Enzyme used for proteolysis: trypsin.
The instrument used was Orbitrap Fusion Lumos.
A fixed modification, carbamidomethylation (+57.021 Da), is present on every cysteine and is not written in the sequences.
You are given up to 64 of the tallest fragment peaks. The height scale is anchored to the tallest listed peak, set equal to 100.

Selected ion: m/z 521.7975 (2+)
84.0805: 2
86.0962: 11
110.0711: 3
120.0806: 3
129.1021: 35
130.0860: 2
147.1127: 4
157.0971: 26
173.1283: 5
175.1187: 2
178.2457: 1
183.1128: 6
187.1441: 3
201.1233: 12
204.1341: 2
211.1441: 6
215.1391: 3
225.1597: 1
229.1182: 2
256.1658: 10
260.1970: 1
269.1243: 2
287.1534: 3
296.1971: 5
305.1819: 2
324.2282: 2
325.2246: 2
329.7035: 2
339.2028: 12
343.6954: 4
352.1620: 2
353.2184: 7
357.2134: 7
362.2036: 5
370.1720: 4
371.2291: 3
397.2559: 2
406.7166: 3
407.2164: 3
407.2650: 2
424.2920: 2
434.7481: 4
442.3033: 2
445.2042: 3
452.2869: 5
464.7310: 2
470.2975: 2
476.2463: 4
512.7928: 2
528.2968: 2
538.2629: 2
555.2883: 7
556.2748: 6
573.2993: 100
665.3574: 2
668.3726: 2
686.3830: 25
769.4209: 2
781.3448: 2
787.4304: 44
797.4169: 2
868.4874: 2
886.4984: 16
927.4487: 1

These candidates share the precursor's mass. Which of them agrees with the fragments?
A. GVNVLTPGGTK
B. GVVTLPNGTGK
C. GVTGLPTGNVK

B, i.e. GVVTLPNGTGK. For the b and y ions, the match counts are 5 for A, 15 for B and 4 for C.

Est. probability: 0.99
Peak identities: 147.1127: y1 | 204.1341: y2 | 305.1819: y3 | 362.2036: y4 | 476.2463: y5 | 573.2993: y6 | 287.1534: y6^2+ | 686.3830: y7 | 343.6954: y7^2+ | 787.4304: y8 | 886.4984: y9 | 157.0971: b2 | 256.1658: b3 | 357.2134: b4 | 470.2975: b5 | 130.0860: y1-NH3 | 555.2883: y6-H2O | 556.2748: y6-NH3 | 668.3726: y7-H2O | 769.4209: y8-H2O | 868.4874: y9-H2O | 434.7481: y9-H2O^2+ | 339.2028: b4-H2O | 452.2869: b5-H2O | 129.1021: a2 | 442.3033: a5 | 512.7928: precursor-H2O^2+ | 173.1283: int. VT-CO | 183.1128: int. VT-H2O | 187.1441: int. TL-CO | 201.1233: int. VT | 211.1441: int. LP | 215.1391: int. TL | 269.1243: int. PNG | 370.1720: int. PNGT | 84.0805: immonium K-NH3 | 86.0962: immonium L/I
Apparently also in the isolation window: LDFHMHIK, charge 2, m/z 520.77; its peaks: 229.1182: b2 | 260.1970: y2 | 397.2559: y3 | 528.2968: y4 | 665.3574: y5 | 781.3448: b6 | 927.4487: y7